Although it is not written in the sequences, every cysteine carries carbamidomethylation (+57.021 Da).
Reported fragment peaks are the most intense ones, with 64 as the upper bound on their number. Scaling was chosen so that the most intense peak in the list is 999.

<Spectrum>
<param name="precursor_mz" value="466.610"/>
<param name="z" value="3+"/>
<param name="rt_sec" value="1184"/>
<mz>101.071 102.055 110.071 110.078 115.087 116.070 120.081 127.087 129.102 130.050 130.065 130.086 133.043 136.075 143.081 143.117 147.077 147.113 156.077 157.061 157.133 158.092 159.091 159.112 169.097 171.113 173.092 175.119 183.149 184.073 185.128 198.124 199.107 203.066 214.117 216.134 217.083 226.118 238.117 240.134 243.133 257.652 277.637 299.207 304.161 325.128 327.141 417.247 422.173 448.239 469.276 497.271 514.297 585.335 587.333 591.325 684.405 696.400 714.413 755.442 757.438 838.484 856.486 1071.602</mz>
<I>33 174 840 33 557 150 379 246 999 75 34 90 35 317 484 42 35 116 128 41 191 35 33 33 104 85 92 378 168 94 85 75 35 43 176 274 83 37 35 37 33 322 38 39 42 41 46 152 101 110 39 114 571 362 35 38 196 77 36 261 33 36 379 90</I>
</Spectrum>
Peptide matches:
* AAAISKTAVAPIER (prob. 0.99)
Chemical formula: C61H108N18O19
Theoretical neutral mass: 1396.8038 Da
Intensity explained: 54%
Bond coverage: 11 of 13
Precursor neutral mass: 1396.808 Da
Order not shown by the fragments: S5-K6
What each peak is: 175.12 -> y1 +R, 304.16 -> y2 +E, 417.25 -> y3 +I, 514.30 -> y4 +P, 257.65 -> y4++, 585.34 -> y5 +A, 684.41 -> y6 +V, 755.44 -> y7 +A, 856.49 -> y8 +T, 1071.60 -> y10 +SK, 143.08 -> b2 +AA, 214.12 -> b3 +A, 714.41 -> b8, 158.09 -> y1-NH3, 497.27 -> y4-NH3, 838.48 -> y8-H2O, 696.40 -> b8-H2O, 115.09 -> a2, 143.12 -> internal AV-CO, 157.13 -> internal AI-CO, 169.10 -> internal AP, 171.11 -> internal AV, 173.09 -> internal TA, 185.13 -> internal AI, 198.12 -> internal SK-H2O, 216.13 -> internal SK, 243.13 -> internal IE, 102.06 -> imm(E)

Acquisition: Sample from Homo sapiens. Experimental condition: strain: EBV-transformed B-lymphoblastoid cell line; material: cells; medium: RPMI with 10% fetal calf serum; extract: HLA-DQ bound peptides, anti-DQ affinity purification and acid elution; method: nano-LC C18, Q Exactive data-dependent acquisition, positive mode. Fragmentation type: HCD.